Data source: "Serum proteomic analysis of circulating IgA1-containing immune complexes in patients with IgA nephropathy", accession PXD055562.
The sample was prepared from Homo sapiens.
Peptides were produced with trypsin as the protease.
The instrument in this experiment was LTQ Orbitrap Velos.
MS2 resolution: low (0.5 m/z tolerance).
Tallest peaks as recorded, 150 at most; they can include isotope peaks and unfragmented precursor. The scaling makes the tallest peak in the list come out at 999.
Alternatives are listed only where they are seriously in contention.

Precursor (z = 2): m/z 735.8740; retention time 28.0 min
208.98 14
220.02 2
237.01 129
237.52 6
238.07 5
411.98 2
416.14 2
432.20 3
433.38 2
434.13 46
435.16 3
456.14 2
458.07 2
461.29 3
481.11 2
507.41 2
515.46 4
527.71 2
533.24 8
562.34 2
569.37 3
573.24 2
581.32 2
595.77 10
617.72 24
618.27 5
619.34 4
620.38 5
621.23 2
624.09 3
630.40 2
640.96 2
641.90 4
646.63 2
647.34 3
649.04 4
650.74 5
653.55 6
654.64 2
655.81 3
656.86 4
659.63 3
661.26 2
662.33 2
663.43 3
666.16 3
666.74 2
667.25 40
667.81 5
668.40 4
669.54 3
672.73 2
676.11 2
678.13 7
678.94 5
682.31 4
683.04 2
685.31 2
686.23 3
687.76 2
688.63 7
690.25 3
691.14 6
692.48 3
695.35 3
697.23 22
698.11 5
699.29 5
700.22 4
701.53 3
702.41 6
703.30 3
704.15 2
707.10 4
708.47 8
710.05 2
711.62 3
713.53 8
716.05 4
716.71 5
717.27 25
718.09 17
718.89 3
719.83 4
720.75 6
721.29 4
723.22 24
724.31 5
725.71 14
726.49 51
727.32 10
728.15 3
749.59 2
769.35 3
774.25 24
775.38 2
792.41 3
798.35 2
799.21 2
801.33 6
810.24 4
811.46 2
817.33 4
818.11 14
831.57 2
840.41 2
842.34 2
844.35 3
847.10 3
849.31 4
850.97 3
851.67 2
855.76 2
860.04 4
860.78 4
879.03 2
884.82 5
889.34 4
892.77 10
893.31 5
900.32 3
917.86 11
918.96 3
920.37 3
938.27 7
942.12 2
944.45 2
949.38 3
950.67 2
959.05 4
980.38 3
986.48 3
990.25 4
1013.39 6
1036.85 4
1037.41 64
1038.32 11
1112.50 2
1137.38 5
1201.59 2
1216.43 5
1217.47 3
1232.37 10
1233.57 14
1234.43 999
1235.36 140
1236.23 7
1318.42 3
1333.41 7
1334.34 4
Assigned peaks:
  434.13 y4
  774.25 y7 +LQV
  1234.43 y11
  617.72 y11^2+
  667.25 y12^2+ +V
  237.01 b2 +HV
  697.23 b6
  1037.41 b9 +LQV
  435.16 y4 M+1
  698.11 b6 M+1
  775.38 y7 M+1
  1038.32 b9 M+1
  1235.36 y11 M+1
Likeliest peptide: HVPFTDLQVPSCK - probable, 90%
Modified residues: none | Chemical formula: C66H103N17O19S | Theoretical neutral mass: 1469.7337 Da | Precursor mass error: -0.2 ppm | Matched intensity: 70% | From protein: Apolipoprotein B-100 (APOB, P04114) | Location: 3750-3762 | Taxon: Homo sapiens